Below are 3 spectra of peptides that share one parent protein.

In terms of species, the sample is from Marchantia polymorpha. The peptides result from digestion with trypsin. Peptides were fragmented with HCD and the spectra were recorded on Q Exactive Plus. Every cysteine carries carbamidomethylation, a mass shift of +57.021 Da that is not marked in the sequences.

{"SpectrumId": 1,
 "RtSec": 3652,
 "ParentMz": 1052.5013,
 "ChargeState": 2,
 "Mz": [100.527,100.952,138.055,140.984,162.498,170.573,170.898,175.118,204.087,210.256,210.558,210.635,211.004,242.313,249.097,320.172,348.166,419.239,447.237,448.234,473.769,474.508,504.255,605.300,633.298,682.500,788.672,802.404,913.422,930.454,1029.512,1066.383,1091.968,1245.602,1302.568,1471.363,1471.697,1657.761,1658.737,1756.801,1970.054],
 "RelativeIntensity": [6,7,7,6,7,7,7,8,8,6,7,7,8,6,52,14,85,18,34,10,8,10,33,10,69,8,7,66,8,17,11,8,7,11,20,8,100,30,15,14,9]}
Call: (pyro)-QHVVGEPETDVQPSSENLR (99%)
Marked peaks: 175.118 y1; 249.097 b2; 320.172 a3; 348.166 b3; 419.239 a4; 447.237 b4; 504.255 b5; 605.300 a6; 633.298 b6; 802.404 y7; 930.454 y8; 1245.602 y11; 1471.697 y13; 1657.761 y15

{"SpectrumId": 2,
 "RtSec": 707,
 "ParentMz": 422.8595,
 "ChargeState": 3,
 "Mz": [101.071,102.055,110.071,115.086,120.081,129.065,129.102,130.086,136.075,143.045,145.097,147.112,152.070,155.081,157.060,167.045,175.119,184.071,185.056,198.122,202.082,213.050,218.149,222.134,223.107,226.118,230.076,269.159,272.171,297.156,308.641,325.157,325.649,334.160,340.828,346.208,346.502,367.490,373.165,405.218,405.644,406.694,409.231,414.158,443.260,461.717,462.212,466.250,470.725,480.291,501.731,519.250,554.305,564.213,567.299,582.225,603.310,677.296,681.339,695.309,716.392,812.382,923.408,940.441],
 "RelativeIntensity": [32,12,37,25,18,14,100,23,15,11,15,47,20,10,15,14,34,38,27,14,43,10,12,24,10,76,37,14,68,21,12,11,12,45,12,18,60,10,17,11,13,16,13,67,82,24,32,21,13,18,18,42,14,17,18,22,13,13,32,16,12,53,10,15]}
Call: NDPQMNTGHPR (99%)
Marked peaks: 101.071 imm Q; 110.071 imm H; 175.119 y1; 202.082 a2; 213.050 b2-17; 230.076 b2; 272.171 y2; 346.502 y9^3+; 406.694 y7^2+; 409.231 y3; 461.717 y8-18^2+; 462.212 y8-17^2+; 466.250 y4; 470.725 y8^2+; 519.250 y9^2+; 567.299 y5; 681.339 y6; 812.382 y7; 923.408 y8-17; 940.441 y8

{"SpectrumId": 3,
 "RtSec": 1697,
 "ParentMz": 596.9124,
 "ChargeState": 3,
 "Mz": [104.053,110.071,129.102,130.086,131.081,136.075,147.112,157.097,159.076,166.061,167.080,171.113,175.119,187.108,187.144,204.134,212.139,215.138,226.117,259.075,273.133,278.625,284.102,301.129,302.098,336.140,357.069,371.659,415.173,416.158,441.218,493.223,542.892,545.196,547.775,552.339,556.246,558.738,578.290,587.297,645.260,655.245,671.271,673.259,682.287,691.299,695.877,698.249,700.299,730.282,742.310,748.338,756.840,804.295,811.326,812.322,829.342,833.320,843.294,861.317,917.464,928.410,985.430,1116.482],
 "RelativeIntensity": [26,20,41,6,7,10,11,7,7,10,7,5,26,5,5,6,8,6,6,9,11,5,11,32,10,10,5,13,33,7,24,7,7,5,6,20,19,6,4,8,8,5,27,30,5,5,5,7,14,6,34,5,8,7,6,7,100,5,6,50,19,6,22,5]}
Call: YHDEGAMGVSADDHER (99%)
Marked peaks: 104.053 imm M; 110.071 imm H; 129.102 int(GV-28); 131.081 int(SA-28); 136.075 imm Y; 157.097 int(GV); 159.076 int(SA); 175.119 y1; 187.108 int(VS); 273.133 a2; 278.625 y4^2+; 301.129 b2; 302.098 int(DEG); 336.140 y5^2+; 371.659 y6^2+; 415.173 y7^2+; 416.158 b3; 441.218 y3; 493.223 y9^2+; 545.196 b4; 556.246 y4; 558.738 y10^2+; 645.260 a6; 655.245 b6-18; 671.271 y5; 673.259 b6; 742.310 y6; 804.295 b7; 811.326 y7-18; 812.322 y7-17; 829.342 y7; 833.320 a8; 861.317 b8; 928.410 y8; 985.430 y9; 1116.482 y10

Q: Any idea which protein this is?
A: Uncharacterized protein (AXG93_625s1080, A0A176VC84).

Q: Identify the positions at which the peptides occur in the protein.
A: NDPQMNTGHPR (69-79), YHDEGAMGVSADDHER (172-187), QHVVGEPETDVQPSSENLR (200-218).

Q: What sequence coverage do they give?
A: Of 403 residues, they cover 46 (11%).